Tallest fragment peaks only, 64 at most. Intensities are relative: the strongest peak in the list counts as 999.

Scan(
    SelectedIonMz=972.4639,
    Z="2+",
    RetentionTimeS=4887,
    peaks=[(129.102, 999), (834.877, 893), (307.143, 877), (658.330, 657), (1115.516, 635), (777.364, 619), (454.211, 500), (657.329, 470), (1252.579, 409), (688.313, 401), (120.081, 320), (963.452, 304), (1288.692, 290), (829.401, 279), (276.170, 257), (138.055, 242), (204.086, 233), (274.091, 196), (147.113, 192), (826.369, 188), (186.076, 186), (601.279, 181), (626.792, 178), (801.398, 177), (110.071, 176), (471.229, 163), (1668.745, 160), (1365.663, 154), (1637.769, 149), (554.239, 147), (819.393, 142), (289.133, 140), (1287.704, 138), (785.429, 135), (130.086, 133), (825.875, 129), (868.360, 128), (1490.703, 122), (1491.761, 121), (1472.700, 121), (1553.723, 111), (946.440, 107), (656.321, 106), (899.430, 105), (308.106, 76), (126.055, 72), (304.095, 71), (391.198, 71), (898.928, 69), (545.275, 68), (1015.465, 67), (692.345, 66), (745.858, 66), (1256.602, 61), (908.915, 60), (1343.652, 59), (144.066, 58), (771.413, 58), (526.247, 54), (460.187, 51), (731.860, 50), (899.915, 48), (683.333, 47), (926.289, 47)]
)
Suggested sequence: FKN[+0.9840]GMLHGEQISFFC[+57.0215]K (firm, 99%)
Mods: deamidation on N3 and carbamidomethylation on C15
Theoretical neutral mass: 1942.9070 Da
Precursor mass error: +3.2 ppm
Intensity explained: 71%
Bond coverage: 13 of 15
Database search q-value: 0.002
Neutral mass: 1942.913 Da
What each peak is: {"y1": 147.113, "y2": 307.143, "y3": 454.211, "y4": 601.279, "y5": 688.313, "y6": 801.398, "y9": 1115.516, "y10": 1252.579, "y10++": 626.792, "y11": 1365.663, "y11++": 683.333, "y13": 1553.723, "y13++": 777.364, "y14": 1668.745, "y14++": 834.877, "y15++": 898.928, "b2": 276.170, "b3": 391.198, "b6": 692.345, "b7": 829.401, "b9": 1015.465, "b11": 1256.602, "b13": 1490.703, "b13++": 745.858, "b14": 1637.769, "b14++": 819.393, "y1-H2O": 129.102, "y1-NH3": 130.086, "y2-H2O": 289.133, "y14-H2O++": 825.875, "y14-NH3++": 826.369, "b13-H2O": 1472.700, "p-H2O++": 963.452, "int(N[+0.9840]GM)": 304.095, "int(FC[+57.0215])": 308.106, "imm. H": 110.071, "imm. F": 120.081, "y15++ M+1": 899.430}

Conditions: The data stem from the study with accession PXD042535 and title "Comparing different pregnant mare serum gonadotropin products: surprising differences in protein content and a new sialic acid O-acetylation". This sample is of Equus caballus origin. The sample: material: pregnant mare serum gonadotropin product; product: company D. Digested with trypsin. The mass spectrometer was Q Exactive.